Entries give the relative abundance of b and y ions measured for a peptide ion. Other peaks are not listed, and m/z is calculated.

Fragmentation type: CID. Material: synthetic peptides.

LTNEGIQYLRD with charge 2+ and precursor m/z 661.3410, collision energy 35
215.139 399 = b2
290.146 3713 = y2
329.182 506 = b3
347.680 12 = y5^2
403.230 2930 = y3
404.222 398 = y6^2
458.225 1747 = b4
497.254 602 = y8^2
515.246 630 = b5
554.275 4089 = y9^2
566.293 6572 = y4
594.822 4434 = b10^2
604.799 1068 = y10^2
628.330 2238 = b6
694.352 10000 = y5
756.389 1738 = b7
807.436 1919 = y6
864.457 8135 = y7
919.452 1004 = b8
993.500 1958 = y8
1032.536 2010 = b9
1107.543 3323 = y9
1188.637 16 = b10
1208.591 263 = y10

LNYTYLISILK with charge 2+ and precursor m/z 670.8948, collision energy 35
228.134 2700 = b2
260.197 705 = y2
287.202 6 = y5^2
373.281 1158 = y3
391.198 1815 = b3
425.276 41 = y7^2
460.313 7617 = y4
492.245 1354 = b4
557.331 760 = y9^2
573.397 3271 = y5
614.353 338 = y10^2
655.309 1259 = b5
686.481 4817 = y6
768.393 1339 = b6
849.544 8047 = y7
881.477 2576 = b7
950.592 8091 = y8
968.509 532 = b8
1081.593 375 = b9
1113.655 10000 = y9
1194.677 568 = b10
1227.698 725 = y10

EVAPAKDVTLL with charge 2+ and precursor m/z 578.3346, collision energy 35
229.118 967 = b2
245.186 1262 = y2
300.155 1663 = b3
346.234 698 = y3
356.187 184 = b7^2
380.234 110 = y7^2
397.208 299 = b4
405.721 158 = b8^2
428.761 3887 = y8^2
445.302 557 = y4
464.279 3770 = y9^2
468.245 1025 = b5
560.329 10000 = y5
688.424 580 = y6
711.367 369 = b7
759.461 210 = y7
810.436 644 = b8
856.514 5269 = y8
911.483 1832 = b9
927.551 2203 = y9
1024.567 1421 = b10
1026.619 347 = y10

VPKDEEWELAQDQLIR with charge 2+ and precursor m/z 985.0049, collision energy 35
288.203 98 = y2
325.223 245 = b3
401.287 437 = y3
440.250 514 = b4
529.346 4104 = y4
569.293 615 = b5
599.293 516 = b10^2
636.341 22 = y10^2
644.373 2271 = y5
663.322 9 = b11^2
698.336 2004 = b6
765.383 39 = y12^2
772.431 4065 = y6
822.897 37 = y13^2
841.407 70 = b14^2
843.468 7466 = y7
884.415 2479 = b7
886.944 10000 = y14^2
897.949 71 = b15^2
935.471 9136 = y15^2
956.552 5518 = y8
1013.457 2622 = b8
1085.595 5054 = y9
1126.542 4087 = b9
1197.579 2805 = b10
1271.674 5771 = y10
1325.637 1510 = b11
1400.717 2126 = y11
1440.664 2817 = b12
1529.759 1791 = y12
1568.723 303 = b13
1644.786 2411 = y13
1681.807 411 = b14
1772.881 752 = y14
1794.891 1355 = b15
1869.934 39 = y15

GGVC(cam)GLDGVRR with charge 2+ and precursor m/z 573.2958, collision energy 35
175.119 1147 = y1
214.119 269 = b3
331.220 1342 = y2
358.214 119 = y6^2
374.149 546 = b4
386.725 369 = y7^2
430.288 186 = y3
431.171 279 = b5
466.740 385 = y8^2
486.240 112 = b10^2
487.310 10000 = y4
516.274 1245 = y9^2
544.255 801 = b6
602.337 548 = y5
659.282 3411 = b7
715.421 199 = y6
716.303 251 = b8
772.442 212 = y7
815.372 236 = b9
932.473 28 = y8
971.473 1338 = b10
1031.542 10 = y9

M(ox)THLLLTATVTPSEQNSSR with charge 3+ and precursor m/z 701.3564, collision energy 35
232.117 9 = y4^2
249.090 26 = b2
262.151 116 = y2
296.146 52 = y5^2
306.662 15 = b5^2
349.183 166 = y3
386.149 70 = b3
404.183 74 = y7^2
449.247 155 = b8^2
452.710 3845 = y8^2
463.226 408 = y4
499.771 881 = b9^2
503.233 2625 = y9^2
549.305 1959 = b10^2
552.768 292 = y10^2
591.284 4382 = y5
599.829 10000 = b11^2
603.291 282 = y11^2
612.317 418 = b5
638.810 127 = y12^2
648.355 1390 = b12^2
689.334 2969 = y13^2
691.871 175 = b13^2
720.327 403 = y6
725.401 396 = b6
756.392 187 = b14^2
802.418 97 = y15^2
807.359 813 = y7
820.422 292 = b15^2
826.449 274 = b7
877.443 592 = b16^2
897.486 392 = b8
904.412 9956 = y8
920.959 327 = b17^2
927.489 24 = y17^2
964.475 141 = b18^2
998.534 623 = b9
1005.460 4412 = y9
1097.602 360 = b10
1104.528 190 = y10
1198.650 1142 = b11
1205.576 50 = y11
1276.613 4 = y12
1382.735 6 = b13

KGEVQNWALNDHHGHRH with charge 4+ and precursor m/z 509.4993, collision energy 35
156.077 120 = y1
158.087 8 = b3^2
169.424 51 = y4^3
186.124 34 = b2
207.621 1 = b4^2
225.122 22 = y3^2
253.633 104 = y4^2
260.797 198 = y6^3
271.650 226 = b5^2
299.139 30 = y7^3
312.178 99 = y2
315.166 171 = b3
322.162 289 = y5^2
328.672 213 = b6^2
337.154 143 = y8^3
374.848 1379 = y9^3
390.692 2485 = y6^2
398.527 1082 = y10^3
414.235 1250 = b4
421.711 1749 = b7^2
449.237 518 = y3
457.230 833 = b8^2
460.554 1212 = y11^3
506.258 6 = y4
541.254 108 = y13^3
542.293 897 = b5
561.769 8281 = y9^2
570.793 58 = b10^2
574.277 240 = y14^3
575.273 49 = b15^3
597.287 10000 = y10^2
617.291 82 = y15^3
628.307 251 = b11^2
636.298 812 = y16^3
643.317 167 = y5
656.336 2205 = b6
690.327 2396 = y11^2
696.836 84 = b12^2
747.348 1700 = y12^2
765.366 51 = b13^2
780.376 125 = y6
793.877 26 = b14^2
811.378 62 = y13^2
842.416 740 = b7
860.912 33 = y14^2
862.406 21 = b15^2
895.403 13 = y7
913.453 446 = b8
925.433 3 = y15^2
953.944 1 = y16^2
1009.446 27 = y8
1026.537 38 = b9
1255.607 15 = b11